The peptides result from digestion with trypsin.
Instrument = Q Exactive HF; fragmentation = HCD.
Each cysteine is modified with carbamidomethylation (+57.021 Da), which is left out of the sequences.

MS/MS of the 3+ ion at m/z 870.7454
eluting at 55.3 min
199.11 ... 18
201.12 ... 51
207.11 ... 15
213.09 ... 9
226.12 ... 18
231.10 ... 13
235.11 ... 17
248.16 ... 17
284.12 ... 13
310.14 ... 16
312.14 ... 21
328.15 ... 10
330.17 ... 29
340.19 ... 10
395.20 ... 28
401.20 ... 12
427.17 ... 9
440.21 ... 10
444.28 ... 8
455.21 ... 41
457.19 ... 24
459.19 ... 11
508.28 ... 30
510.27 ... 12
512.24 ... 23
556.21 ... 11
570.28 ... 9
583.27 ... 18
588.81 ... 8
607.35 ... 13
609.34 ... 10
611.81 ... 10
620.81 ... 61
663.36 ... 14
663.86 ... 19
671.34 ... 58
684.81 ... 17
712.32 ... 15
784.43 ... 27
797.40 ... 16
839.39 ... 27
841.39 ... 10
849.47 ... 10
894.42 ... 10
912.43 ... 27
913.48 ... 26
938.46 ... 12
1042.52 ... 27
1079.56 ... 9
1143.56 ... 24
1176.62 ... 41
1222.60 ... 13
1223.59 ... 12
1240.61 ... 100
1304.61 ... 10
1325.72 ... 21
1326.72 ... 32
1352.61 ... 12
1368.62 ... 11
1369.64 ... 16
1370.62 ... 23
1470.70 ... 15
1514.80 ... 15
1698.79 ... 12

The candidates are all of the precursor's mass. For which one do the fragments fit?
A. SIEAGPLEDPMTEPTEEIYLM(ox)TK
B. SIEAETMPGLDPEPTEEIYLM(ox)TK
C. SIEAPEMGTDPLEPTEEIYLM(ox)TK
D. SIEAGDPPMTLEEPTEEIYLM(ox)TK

Option: A; peptide: SIEAGPLEDPMTEPTEEIYLM(ox)TK.

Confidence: 0.99
Annotation:
| m/z | ion |
|---|---|
| 248.16 | y2 |
| 395.20 | y3 |
| 508.28 | y4 |
| 671.34 | y5 |
| 784.43 | y6 |
| 1042.52 | y8 |
| 1143.56 | y9 |
| 1240.61 | y10 |
| 620.81 | y10++ |
| 1369.64 | y11 |
| 1470.70 | y12 |
| 1698.79 | y14 |
| 201.12 | b2 |
| 330.17 | b3 |
| 401.20 | b4 |
| 797.40 | b8 |
| 912.43 | b9 |
| 1370.62 | b13 |
| 444.28 | y4-CH4SO |
| 607.35 | y5-CH4SO |
| 849.47 | y7-CH4SO |
| 1079.56 | y9-CH4SO |
| 1176.62 | y10-CH4SO |
| 1222.60 | y10-H2O |
| 1223.59 | y10-NH3 |
| 588.81 | y10-CH4SO++ |
| 611.81 | y10-H2O++ |
| 841.39 | y14-NH3++ |
| 440.21 | b5-H2O |
| 894.42 | b9-H2O |
| 1352.61 | b13-H2O |
| 199.11 | int. PT |
| 213.09 | int. DP |
| 226.12 | int. AGP |
| 231.10 | int. TE |
| 310.14 | int. TEP-H2O |
| 328.15 | int. TEP |
| 340.19 | int. PLE |
| 455.21 | int. PLED |
| 457.19 | int. EPTE |
| 459.19 | int. PMTE |
| 570.28 | int. PTEEI |